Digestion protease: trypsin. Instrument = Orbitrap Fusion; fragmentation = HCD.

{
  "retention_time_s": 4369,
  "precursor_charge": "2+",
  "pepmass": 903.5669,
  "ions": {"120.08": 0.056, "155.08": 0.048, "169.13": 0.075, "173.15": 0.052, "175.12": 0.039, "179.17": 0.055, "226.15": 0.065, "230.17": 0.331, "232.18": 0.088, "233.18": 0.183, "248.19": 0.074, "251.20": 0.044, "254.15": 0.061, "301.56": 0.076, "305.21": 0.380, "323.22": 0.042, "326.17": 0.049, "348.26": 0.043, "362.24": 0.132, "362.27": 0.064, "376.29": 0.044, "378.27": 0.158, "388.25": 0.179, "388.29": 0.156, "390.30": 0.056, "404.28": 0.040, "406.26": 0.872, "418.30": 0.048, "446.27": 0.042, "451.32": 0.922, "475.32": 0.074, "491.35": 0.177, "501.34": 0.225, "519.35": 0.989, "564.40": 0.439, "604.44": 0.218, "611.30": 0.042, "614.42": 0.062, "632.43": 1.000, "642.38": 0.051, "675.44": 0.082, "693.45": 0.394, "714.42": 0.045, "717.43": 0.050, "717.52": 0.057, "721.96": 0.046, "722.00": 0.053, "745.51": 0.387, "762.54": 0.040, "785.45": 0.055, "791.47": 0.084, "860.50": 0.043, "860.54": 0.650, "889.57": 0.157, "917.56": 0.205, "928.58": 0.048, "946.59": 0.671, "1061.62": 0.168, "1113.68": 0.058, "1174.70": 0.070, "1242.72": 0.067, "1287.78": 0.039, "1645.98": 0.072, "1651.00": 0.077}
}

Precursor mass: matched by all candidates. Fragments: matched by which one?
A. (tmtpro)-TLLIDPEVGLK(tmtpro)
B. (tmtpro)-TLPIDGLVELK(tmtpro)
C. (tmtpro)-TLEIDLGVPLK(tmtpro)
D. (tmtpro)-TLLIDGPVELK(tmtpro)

Candidate D. The counts of b and y ions that match are 12 for A, 8 for B, 6 for C and 16 for D.

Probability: 99%
Annotated peaks: 155.08 -> internal-GP; 254.15 -> internal-GPV; 305.21 -> tag ion; 326.17 -> internal-PVE; 378.27 -> a1; 406.26 -> b1; 451.32 -> y1; 491.35 -> a2; 501.34 -> b2-H2O; 519.35 -> b2; 564.40 -> y2; 604.44 -> a3; 614.42 -> b3-H2O; 632.43 -> b3; 675.44 -> y3-H2O; 693.45 -> y3; 717.52 -> a4; 745.51 -> b4; 860.54 -> b5; 889.57 -> y5; 917.56 -> b6; 928.58 -> y6-H2O; 946.59 -> y6; 1061.62 -> y7; 1113.68 -> b8; 1174.70 -> y8; 1242.72 -> b9; 1287.78 -> y9